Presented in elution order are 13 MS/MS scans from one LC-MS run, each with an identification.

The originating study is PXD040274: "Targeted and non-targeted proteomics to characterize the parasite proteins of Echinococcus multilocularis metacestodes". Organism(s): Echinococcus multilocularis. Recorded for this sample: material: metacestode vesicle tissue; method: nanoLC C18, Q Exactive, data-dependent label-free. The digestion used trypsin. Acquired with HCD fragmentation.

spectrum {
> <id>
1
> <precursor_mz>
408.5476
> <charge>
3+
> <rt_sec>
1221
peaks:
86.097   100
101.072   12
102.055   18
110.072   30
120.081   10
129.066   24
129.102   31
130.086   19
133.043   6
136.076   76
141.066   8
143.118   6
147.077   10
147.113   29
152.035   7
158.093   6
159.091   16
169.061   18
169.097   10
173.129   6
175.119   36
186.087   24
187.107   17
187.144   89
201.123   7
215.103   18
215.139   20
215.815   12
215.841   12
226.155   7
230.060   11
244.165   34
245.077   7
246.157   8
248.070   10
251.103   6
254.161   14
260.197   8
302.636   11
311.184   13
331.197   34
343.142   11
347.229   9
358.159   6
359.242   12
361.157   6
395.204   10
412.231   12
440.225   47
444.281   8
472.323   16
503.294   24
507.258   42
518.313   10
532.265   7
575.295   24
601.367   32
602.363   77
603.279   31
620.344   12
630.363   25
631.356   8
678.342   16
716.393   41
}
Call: RPGEYIC[Carbamidomethyl]SIK via the M+1 peak (99%)
Peak annotations: y1 (147.113) | y2 (260.197) | y3 (347.229) | y4 (507.258) | y5 (620.344) | b2 (254.161) | b3 (311.184) | b4 (440.225) | y1-H2O (129.102) | y1-NH3 (130.086) | a4 (412.231) | int. IC[Carbamidomethyl]S-H2O (343.142) | int. IC[Carbamidomethyl]S (361.157) | immonium L/I (86.097) | immonium E (102.055) | immonium C(cam) (133.043) | immonium Y (136.076)

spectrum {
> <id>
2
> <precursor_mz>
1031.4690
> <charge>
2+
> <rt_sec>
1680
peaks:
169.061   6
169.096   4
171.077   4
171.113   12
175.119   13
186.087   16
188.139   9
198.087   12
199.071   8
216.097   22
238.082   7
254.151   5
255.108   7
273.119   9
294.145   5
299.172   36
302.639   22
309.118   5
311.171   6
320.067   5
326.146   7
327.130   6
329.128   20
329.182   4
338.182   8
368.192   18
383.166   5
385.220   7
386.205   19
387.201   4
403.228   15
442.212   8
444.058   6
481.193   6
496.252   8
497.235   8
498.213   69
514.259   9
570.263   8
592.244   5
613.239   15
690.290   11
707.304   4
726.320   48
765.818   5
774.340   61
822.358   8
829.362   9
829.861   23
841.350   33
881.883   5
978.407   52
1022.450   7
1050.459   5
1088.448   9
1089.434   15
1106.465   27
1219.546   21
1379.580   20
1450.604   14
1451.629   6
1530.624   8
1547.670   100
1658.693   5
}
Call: LGQSQPAC[Carbamidomethyl]LQHDLDC[Carbamidomethyl]YR via the M+1 peak (99%)
Peak annotations: y1 (175.119) | y2 (338.182) | y3 (498.213) | y4 (613.239) | y5 (726.320) | y6 (841.350) | y7 (978.407) | y8 (1106.465) | y9 (1219.546) | y10 (1379.580) | y10^2 (690.290) | y11 (1450.604) | y12 (1547.670) | y12^2 (774.340) | y14^2 (881.883) | b2 (171.113) | b3 (299.172) | b4 (386.205) | b5 (514.259) | y8-H2O (1088.448) | y8-NH3 (1089.434) | y12-NH3^2 (765.818) | y13-NH3 (1658.693) | y13-H2O^2 (829.362) | y13-NH3^2 (829.861) | b4-H2O (368.192) | b5-H2O (496.252) | b5-NH3 (497.235) | prec-NH3^2 (1022.450) | int. PA (169.096) | int. GQ (186.087) | int. QS-H2O (198.087) | int. QS (216.097) | int. GQS-H2O (255.108) | int. GQS (273.119) | int. PAC[Carbamidomethyl] (329.128) | int. PAC[Carbamidomethyl]L (442.212)

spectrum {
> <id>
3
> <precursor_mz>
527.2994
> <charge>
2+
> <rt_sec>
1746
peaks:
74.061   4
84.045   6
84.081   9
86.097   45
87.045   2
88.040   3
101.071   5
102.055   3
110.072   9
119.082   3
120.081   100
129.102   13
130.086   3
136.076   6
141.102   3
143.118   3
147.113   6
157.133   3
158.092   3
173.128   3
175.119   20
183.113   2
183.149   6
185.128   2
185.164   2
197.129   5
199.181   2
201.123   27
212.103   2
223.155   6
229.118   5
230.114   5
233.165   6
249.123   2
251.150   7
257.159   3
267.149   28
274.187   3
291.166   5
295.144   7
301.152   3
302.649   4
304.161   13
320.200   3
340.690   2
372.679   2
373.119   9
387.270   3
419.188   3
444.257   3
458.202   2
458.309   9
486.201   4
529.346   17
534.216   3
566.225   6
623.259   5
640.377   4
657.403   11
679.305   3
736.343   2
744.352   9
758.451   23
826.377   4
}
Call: FFTQAAIVR via the M+1 peak (99%)
Peak annotations: y1 (175.119) | y2 (274.187) | y3 (387.270) | y4 (458.309) | y5 (529.346) | y6 (657.403) | y7 (758.451) | b2 (295.144) | y1-NH3 (158.092) | y2-NH3 (257.159) | y6-NH3 (640.377) | y8-H2O^2 (444.257) | a2 (267.149) | int. AI-CO (157.133) | int. AI (185.128) | int. TQ-H2O (212.103) | int. TQ (230.114) | int. FT (249.123) | int. TQA (301.152) | immonium T (74.061) | immonium Q-NH3 (84.045) | immonium L/I (86.097) | immonium Q (101.071) | immonium F (120.081)

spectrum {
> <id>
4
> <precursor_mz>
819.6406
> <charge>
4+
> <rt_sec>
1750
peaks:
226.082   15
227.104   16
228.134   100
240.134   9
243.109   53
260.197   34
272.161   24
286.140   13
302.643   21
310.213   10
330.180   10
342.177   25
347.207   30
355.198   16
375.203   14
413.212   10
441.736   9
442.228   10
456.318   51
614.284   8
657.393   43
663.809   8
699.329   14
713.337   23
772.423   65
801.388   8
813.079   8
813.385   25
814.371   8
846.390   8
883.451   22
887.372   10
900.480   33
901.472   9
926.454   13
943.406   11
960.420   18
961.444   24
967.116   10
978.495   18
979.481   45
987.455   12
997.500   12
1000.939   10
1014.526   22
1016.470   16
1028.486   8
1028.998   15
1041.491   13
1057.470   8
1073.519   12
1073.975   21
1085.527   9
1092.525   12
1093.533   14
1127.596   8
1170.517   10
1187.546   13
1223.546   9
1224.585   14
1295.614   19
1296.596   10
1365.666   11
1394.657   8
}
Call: AGVFPEKSEQNLDEEKDDDLNQDSNPVLK via the M+2 peak (90%)
Peak annotations: y2 (260.197) | y4 (456.318) | y6 (657.393) | y7 (772.423) | y8 (900.480) | y9 (1014.526) | y10 (1127.596) | y17^2 (987.455) | y25^3 (967.116) | b3 (228.134) | b4 (375.203) | b10 (1073.519) | b11 (1187.546) | b18^2 (1016.470) | b19^2 (1073.975) | y8-NH3 (883.451) | y8-H2O^2 (441.736) | y8-NH3^2 (442.228) | y9-NH3 (997.500) | b13-H2O^2 (699.329) | a4 (347.207) | int. PE (227.104) | int. QN (243.109) | int. PVL (310.213) | int. PEK (355.198)

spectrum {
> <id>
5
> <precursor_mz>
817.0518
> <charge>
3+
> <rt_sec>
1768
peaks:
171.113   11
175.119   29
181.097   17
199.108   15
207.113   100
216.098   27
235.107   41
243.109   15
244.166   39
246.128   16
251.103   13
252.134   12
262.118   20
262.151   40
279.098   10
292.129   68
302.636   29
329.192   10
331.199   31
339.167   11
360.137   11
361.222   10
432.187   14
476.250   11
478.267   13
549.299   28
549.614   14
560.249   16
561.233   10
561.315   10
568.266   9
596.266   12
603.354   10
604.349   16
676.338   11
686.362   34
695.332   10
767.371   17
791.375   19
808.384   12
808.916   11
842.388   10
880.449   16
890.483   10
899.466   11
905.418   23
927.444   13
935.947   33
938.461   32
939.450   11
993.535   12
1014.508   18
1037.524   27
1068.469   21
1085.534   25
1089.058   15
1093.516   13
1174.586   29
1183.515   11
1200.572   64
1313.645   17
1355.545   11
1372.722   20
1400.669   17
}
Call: SFGANTPTASNSIDADNVHAFSPK via the M+1 peak (98%)
Peak annotations: y2 (244.166) | y3 (331.199) | y4 (478.267) | y5 (549.299) | y6 (686.362) | y8 (899.466) | y9 (1014.508) | y10 (1085.534) | y11 (1200.572) | y12 (1313.645) | y13 (1400.669) | y18^2 (935.947) | b2 (235.107) | b3 (292.129) | y18-NH3^2 (927.444) | b6-H2O (560.249) | b6-NH3 (561.233) | a2 (207.113) | int. TP-CO (171.113) | int. TP-H2O (181.097) | int. TP (199.108) | int. NT (216.098) | int. GAN (243.109)

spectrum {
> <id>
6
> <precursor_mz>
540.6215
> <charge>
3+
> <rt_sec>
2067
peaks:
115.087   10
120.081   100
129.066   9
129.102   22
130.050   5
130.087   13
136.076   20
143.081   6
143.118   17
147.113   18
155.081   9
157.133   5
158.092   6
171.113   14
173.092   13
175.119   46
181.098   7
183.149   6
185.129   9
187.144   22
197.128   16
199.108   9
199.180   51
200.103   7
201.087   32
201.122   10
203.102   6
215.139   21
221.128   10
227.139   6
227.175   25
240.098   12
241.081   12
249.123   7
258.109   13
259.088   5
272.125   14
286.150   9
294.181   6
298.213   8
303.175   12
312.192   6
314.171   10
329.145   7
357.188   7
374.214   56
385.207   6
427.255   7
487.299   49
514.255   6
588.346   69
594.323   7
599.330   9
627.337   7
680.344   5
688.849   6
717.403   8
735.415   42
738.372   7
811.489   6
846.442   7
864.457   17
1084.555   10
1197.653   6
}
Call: LLAEAEQEFTLAQR via the M+1 peak (99%)
Peak annotations: y1 (175.119) | y2 (303.175) | y3 (374.214) | y4 (487.299) | y5 (588.346) | y6 (735.415) | y7 (864.457) | b2 (227.175) | b3 (298.213) | b4 (427.255) | b6 (627.337) | y1-NH3 (158.092) | y2-NH3 (286.150) | y3-NH3 (357.188) | y6-H2O (717.403) | y7-H2O (846.442) | b7-NH3 (738.372) | a2 (199.180) | int. LA-CO (157.133) | int. AE-CO (173.092) | int. LA (185.129) | int. TL-CO (187.144) | int. TL-H2O (197.128) | int. AQ (200.103) | int. AE (201.087) | int. TL (215.139) | int. FT-CO (221.128) | int. EQ-H2O (240.098) | int. FT (249.123) | int. EQ (258.109) | int. AEA (272.125) | int. LAE (314.171) | int. AEQ (329.145) | int. LAEA (385.207) | immonium F (120.081)

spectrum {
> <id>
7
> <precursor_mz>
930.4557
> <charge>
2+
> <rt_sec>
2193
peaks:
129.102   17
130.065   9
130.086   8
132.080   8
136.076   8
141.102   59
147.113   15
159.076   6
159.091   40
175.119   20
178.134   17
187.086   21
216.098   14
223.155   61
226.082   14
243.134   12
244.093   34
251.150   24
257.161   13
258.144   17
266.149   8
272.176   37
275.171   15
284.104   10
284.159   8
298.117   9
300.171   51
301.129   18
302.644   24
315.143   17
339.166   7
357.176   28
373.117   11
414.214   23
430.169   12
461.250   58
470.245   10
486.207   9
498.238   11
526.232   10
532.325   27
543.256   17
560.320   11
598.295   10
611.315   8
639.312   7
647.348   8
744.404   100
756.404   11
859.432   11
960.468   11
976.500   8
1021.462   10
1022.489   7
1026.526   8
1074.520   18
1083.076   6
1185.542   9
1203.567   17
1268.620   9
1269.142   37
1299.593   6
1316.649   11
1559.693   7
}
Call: LWNELENTDPSVWQK via the M+1 peak (99%)
Peak annotations: y1 (147.113) | y2 (275.171) | y3 (461.250) | y4 (560.320) | y5 (647.348) | y6 (744.404) | y7 (859.432) | y9 (1074.520) | y10 (1203.567) | y11 (1316.649) | b2 (300.171) | b3 (414.214) | b4 (543.256) | b11 (1299.593) | y1-H2O (129.102) | y1-NH3 (130.086) | y2-H2O (257.161) | y2-NH3 (258.144) | b4-NH3 (526.232) | b5-NH3 (639.312) | a2 (272.176) | int. NT (216.098) | int. NE-H2O (226.082) | int. EL (243.134) | int. NE (244.093) | int. PSV-H2O (266.149) | int. PSV (284.159) | int. WN (301.129) | int. WQ (315.143) | int. NEL-H2O (339.166) | int. NEL (357.176) | int. WNE (430.169) | int. PSVWQ (598.295) | immonium W (159.091)

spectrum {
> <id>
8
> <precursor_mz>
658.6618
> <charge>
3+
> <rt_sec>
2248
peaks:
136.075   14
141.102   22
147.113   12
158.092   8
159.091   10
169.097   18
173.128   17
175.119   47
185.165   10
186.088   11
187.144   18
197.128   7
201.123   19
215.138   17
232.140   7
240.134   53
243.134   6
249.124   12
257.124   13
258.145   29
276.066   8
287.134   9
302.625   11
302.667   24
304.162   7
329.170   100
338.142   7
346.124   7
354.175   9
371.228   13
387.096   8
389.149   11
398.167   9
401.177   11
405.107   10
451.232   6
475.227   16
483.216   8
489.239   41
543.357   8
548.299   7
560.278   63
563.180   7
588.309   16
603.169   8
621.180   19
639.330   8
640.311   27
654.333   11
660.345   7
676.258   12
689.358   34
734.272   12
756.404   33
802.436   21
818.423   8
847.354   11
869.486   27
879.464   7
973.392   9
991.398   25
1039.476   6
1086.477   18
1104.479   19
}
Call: GSLLSEEC[Carbamidomethyl]DILVPAANER via the M+1 peak (99%)
Peak annotations: y1 (175.119) | y2 (304.162) | y4 (489.239) | y5 (560.278) | y6^2 (329.170) | y7 (756.404) | y8 (869.486) | b3 (258.145) | b4 (371.228) | b9 (991.398) | b10 (1104.479) | y1-NH3 (158.092) | y2-NH3 (287.134) | y3-NH3 (401.177) | y6-H2O (639.330) | y6-NH3 (640.311) | b3-H2O (240.134) | b9-H2O (973.392) | b10-H2O (1086.477) | int. PA-CO (141.102) | int. PA (169.097) | int. SL-CO (173.128) | int. AN (186.088) | int. VP (197.128) | int. SL (201.123) | int. AAN (257.124) | int. C[Carbamidomethyl]D (276.066) | int. SEE (346.124) | int. PAAN (354.175) | int. EC[Carbamidomethyl]D-H2O (387.096) | int. C[Carbamidomethyl]DI (389.149) | int. EC[Carbamidomethyl]D (405.107) | int. PAANE (483.216)

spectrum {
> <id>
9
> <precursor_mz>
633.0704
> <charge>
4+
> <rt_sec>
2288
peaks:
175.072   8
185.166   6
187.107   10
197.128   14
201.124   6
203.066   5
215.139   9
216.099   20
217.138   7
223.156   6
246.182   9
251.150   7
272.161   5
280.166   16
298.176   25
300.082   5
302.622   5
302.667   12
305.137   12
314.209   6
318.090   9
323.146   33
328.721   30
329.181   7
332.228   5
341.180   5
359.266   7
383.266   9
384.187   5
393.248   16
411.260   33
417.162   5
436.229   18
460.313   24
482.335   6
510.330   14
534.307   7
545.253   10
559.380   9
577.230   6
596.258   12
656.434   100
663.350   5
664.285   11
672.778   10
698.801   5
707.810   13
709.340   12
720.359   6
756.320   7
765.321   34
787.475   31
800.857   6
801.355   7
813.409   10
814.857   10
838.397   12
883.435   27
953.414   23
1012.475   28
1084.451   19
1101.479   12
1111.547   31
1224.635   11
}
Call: NAHIC[Carbamidomethyl]LEDMKDSDVIMPVTLVK via the M+1 peak (99%)
Peak annotations: y2 (246.182) | y3 (359.266) | y4 (460.313) | y5 (559.380) | y6 (656.434) | y6^2 (328.721) | y7 (787.475) | b3 (323.146) | b4 (436.229) | b5 (596.258) | b6 (709.340) | b7 (838.397) | b8 (953.414) | b9 (1084.451) | b11^2 (664.285) | b12^2 (707.810) | b13^2 (765.321) | b14^2 (814.857) | b3-H2O (305.137) | b12-H2O^2 (698.801) | b13-H2O^2 (756.320) | int. DS-CO (175.072) | int. PV (197.128) | int. VT (201.124) | int. DS (203.066) | int. TL (215.139) | int. HI-CO (223.156) | int. HI (251.150) | int. PVT-H2O (280.166) | int. PVT (298.176) | int. DSD-H2O (300.082) | int. VTL (314.209) | int. DSD (318.090) | int. PVTL (411.260) | int. DSDV (417.162) | int. PVTLV (510.330)

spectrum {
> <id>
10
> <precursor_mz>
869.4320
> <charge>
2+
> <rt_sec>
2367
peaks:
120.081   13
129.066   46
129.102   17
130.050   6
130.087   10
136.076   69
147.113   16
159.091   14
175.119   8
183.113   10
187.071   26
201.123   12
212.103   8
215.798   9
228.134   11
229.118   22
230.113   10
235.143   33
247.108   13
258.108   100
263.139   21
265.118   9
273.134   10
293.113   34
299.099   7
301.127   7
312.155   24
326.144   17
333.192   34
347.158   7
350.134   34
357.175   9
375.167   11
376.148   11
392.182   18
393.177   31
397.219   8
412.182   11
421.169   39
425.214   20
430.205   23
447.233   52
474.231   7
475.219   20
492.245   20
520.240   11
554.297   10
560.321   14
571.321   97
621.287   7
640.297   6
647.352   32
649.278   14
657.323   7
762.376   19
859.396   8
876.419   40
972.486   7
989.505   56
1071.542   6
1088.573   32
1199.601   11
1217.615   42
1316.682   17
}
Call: AGEYVEVLNDSLNWK via the M+1 peak (99%)
Peak annotations: y1 (147.113) | y2 (333.192) | y3 (447.233) | y4 (560.321) | y5 (647.352) | y6 (762.376) | y7 (876.419) | y8 (989.505) | y9 (1088.573) | y10 (1217.615) | y11 (1316.682) | b2 (129.066) | b3 (258.108) | b4 (421.169) | b5 (520.240) | b6 (649.278) | y1-H2O (129.102) | y1-NH3 (130.087) | y3-NH3 (430.205) | y7-NH3 (859.396) | y8-NH3 (972.486) | y9-NH3 (1071.542) | y10-H2O (1199.601) | a3 (230.113) | a4 (393.177) | a5 (492.245) | a6 (621.287) | int. SL-H2O (183.113) | int. GE (187.071) | int. SL (201.123) | int. LN (228.134) | int. VE (229.118) | int. YV-CO (235.143) | int. YV (263.139) | int. EY-CO (265.118) | int. NW-CO (273.134) | int. EY (293.113) | int. NW (301.127) | int. GEY (350.134) | int. EYV (392.182) | immonium Y (136.076) | immonium W (159.091)

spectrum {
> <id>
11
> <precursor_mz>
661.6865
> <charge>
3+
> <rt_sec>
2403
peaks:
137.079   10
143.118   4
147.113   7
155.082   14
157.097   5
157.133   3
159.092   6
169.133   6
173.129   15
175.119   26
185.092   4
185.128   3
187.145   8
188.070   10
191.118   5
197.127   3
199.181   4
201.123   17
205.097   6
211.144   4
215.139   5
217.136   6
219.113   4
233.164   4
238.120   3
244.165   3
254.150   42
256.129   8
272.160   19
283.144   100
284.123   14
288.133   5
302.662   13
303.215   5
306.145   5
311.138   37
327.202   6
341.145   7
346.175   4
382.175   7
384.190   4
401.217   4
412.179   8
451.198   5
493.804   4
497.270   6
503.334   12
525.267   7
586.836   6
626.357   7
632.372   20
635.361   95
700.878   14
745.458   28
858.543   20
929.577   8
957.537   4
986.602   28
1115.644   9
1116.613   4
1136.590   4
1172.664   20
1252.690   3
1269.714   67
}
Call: YFASLMPGEGALLETVKR via the M+1 peak (99%)
Peak annotations: y1 (175.119) | y2 (303.215) | y4 (503.334) | y5 (632.372) | y6 (745.458) | y7 (858.543) | y8 (929.577) | y9 (986.602) | y9^2 (493.804) | y10 (1115.644) | y11 (1172.664) | y11^2 (586.836) | y12 (1269.714) | y12^2 (635.361) | y13^2 (700.878) | b2 (311.138) | b3 (382.175) | y12-NH3 (1252.690) | y12-H2O^2 (626.357) | b4-H2O (451.198) | a2 (283.144) | int. PG (155.082) | int. AL-CO (157.133) | int. SL-CO (173.129) | int. AL (185.128) | int. FA-CO (191.118) | int. SL (201.123) | int. FA (219.113) | int. ASL-H2O (254.150) | int. ASL (272.160) | int. PGE (284.123) | int. FAS-H2O (288.133) | int. FAS (306.145) | int. PGEG (341.145) | int. PGEGAL (525.267)

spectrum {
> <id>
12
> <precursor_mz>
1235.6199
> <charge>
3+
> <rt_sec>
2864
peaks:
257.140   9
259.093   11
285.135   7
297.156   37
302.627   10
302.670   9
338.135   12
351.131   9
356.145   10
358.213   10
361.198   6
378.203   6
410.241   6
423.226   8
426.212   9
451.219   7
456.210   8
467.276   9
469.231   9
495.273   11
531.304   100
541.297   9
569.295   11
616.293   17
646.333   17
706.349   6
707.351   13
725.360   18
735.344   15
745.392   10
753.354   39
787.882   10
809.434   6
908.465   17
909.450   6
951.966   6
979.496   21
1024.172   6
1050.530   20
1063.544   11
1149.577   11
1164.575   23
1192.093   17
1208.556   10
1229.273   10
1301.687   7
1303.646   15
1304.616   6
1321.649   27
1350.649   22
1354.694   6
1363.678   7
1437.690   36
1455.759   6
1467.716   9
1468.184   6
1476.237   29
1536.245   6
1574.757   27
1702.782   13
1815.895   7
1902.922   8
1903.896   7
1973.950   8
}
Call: EEPLFHPETGALPAQIASLQHSWNAAYVDGLWR via the M+1 peak (99%)
Peak annotations: y2 (361.198) | y4 (531.304) | y5 (646.333) | y6 (745.392) | y7 (908.465) | y8 (979.496) | y9 (1050.530) | y10 (1164.575) | y11 (1350.649) | y12 (1437.690) | y13 (1574.757) | y13^2 (787.882) | y14 (1702.782) | y15 (1815.895) | y16 (1902.922) | y16^2 (951.966) | y17 (1973.950) | y21^2 (1192.093) | y27^2 (1476.237) | b2 (259.093) | b3 (356.145) | b4 (469.231) | b5 (616.293) | b6 (753.354) | b11 (1208.556) | b12 (1321.649) | y25-NH3^2 (1354.694) | y27-NH3^2 (1467.716) | y28-NH3^2 (1536.245) | b3-H2O (338.135) | b4-H2O (451.219) | b6-H2O (735.344) | b12-H2O (1303.646) | a6 (725.360) | prec-H2O^3 (1229.273) | int. FH-CO (257.140) | int. FH (285.135) | int. PAQ (297.156) | int. PLF (358.213) | int. LPAQ (410.241) | int. PETGA (456.210) | int. PLFH (495.273) | int. PETGAL (569.295)

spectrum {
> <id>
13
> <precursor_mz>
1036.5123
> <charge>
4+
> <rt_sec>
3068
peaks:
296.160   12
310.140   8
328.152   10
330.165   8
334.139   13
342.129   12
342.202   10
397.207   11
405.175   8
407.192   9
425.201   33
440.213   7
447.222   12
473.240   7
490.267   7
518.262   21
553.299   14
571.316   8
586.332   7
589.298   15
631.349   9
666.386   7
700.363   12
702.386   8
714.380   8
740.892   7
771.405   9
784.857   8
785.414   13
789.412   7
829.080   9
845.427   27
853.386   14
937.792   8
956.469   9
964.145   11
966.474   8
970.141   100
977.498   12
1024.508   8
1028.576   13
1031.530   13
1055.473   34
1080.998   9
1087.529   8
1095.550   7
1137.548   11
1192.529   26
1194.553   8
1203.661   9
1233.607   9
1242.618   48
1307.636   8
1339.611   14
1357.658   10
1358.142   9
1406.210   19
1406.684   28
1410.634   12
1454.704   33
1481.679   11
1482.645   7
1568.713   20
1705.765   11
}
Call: AIGFELASLEMAPPTEPILNDLLHSAAFHGC[Carbamidomethyl]NTFGFPR via the M+2 peak (99%)
Peak annotations: y9 (1055.473) | y10 (1192.529) | y11 (1339.611) | y12 (1410.634) | y13 (1481.679) | y14 (1568.713) | y14^2 (784.857) | y15 (1705.765) | y15^2 (853.386) | y17^2 (966.474) | y19^2 (1080.998) | y20^2 (1137.548) | y22^2 (1242.618) | y24^2 (1357.658) | y25^2 (1406.210) | y25^3 (937.792) | y26^2 (1454.704) | y26^3 (970.141) | b5 (518.262) | b6 (631.349) | b7 (702.386) | b8 (789.412) | b10 (1031.530) | b12 (1233.607) | b8-H2O (771.405) | a5 (490.267) | int. PPT (296.160) | int. PTE-H2O (310.140) | int. PTE (328.152) | int. SLE (330.165) | int. GFE (334.139) | int. DLL (342.202) | int. PPTE (425.201) | int. IGFE (447.222) | int. PILND (553.299) | int. PILNDL (666.386)